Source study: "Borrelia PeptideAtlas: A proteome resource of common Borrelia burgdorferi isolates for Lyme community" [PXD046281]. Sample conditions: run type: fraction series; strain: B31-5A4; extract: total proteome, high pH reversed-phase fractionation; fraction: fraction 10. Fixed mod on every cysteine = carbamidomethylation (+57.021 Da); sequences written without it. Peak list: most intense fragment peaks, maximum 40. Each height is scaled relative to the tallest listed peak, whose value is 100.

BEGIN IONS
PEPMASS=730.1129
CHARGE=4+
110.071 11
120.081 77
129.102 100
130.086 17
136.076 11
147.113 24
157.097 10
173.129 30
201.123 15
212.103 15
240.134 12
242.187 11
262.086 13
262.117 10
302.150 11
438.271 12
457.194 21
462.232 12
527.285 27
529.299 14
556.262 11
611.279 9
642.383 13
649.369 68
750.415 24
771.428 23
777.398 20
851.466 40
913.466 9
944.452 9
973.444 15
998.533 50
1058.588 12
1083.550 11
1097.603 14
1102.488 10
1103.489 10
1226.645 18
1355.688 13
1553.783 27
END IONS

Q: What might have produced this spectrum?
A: IKGTEIEFNANM[+15.9949]PTEEVFTTPNYKK (prob. 0.99)

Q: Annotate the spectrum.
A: 147.113 [y1]; 438.271 [y3]; 649.369 [y5]; 750.415 [y6]; 851.466 [y7]; 998.533 [y8]; 1097.603 [y9]; 1226.645 [y10]; 1355.688 [y11]; 1553.783 [y13]; 777.398 [y13++]; 242.187 [b2]; 529.299 [b5]; 642.383 [b6]; 771.428 [b7]; 129.102 [y1-H2O]; 130.086 [y1-NH3]; 212.103 [int PN]; 262.086 [int NM[+15.9949]]; 262.117 [int FN]; 457.194 [int PTEE]; 556.262 [int PTEEV]; 120.081 [imm. F]; 136.076 [imm. Y]

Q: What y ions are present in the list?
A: y1, y3, y5, y6, y7, y8, y9, y10, y11 and y13.

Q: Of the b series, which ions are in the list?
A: b2, b5, b6 and b7.